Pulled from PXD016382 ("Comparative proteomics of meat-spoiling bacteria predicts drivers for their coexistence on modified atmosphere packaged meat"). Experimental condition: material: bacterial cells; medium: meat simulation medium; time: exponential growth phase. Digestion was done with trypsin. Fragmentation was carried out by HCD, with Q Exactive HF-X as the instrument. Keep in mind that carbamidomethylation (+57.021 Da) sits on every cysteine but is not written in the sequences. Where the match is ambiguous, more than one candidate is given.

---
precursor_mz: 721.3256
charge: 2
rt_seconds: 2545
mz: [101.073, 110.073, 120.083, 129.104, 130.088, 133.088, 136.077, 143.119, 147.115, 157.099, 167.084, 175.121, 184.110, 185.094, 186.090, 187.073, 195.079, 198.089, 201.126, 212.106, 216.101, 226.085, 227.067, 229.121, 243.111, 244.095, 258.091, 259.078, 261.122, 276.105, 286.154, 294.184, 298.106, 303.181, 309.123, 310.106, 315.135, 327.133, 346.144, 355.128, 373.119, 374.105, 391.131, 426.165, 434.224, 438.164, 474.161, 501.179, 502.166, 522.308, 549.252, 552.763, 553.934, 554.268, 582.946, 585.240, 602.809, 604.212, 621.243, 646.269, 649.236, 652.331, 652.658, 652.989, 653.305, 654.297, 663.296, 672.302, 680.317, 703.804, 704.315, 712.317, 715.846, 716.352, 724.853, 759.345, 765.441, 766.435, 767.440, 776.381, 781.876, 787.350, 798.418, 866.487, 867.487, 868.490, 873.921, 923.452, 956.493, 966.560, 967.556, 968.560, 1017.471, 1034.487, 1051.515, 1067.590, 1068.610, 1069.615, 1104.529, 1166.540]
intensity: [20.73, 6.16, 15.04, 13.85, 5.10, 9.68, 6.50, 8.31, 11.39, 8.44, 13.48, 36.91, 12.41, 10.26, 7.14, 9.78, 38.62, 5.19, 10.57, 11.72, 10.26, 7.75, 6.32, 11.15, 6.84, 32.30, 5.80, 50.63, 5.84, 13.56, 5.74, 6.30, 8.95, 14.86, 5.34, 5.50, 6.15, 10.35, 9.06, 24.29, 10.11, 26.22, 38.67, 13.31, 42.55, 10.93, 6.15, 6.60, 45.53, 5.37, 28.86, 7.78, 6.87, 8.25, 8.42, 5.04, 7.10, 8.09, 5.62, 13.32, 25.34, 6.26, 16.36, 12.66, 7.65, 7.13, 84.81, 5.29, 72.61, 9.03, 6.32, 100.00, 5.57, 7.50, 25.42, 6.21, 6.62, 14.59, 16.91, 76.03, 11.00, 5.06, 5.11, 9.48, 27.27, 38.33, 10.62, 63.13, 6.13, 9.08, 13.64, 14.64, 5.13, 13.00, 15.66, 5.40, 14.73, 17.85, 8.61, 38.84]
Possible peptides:
1. QM(+15.99)DQFLNDMQR - 0.99
Modifications: oxidation on M2 | Elemental formula: C58H92N18O21S2 | Residues whose order the peaks leave open: Q1-M2
Assigned peaks: 101.073 [a1], 120.083 [imm(F)], 175.121 [y1], 212.106 [b2-CH4SO], 216.101 [int. DQ-CO], 244.095 [int. DQ], 258.091 [b2-H2O], 259.078 [b2-NH3], 276.105 [b2], 286.154 [y2-NH3], 303.181 [y2], 327.133 [b3-CH4SO], 373.119 [b3-H2O], 374.105 [b3-NH3], 391.131 [b3], 434.224 [y3], 501.179 [b4-H2O], 502.166 [b4-NH3], 549.252 [y4], 646.269 [y5-NH3], 649.236 [b5-NH3], 663.296 [y5], 712.317 [precursor-H2O++], 776.381 [y6], 923.452 [y7], 1034.487 [y8-NH3], 1051.515 [y8], 1166.540 [y9]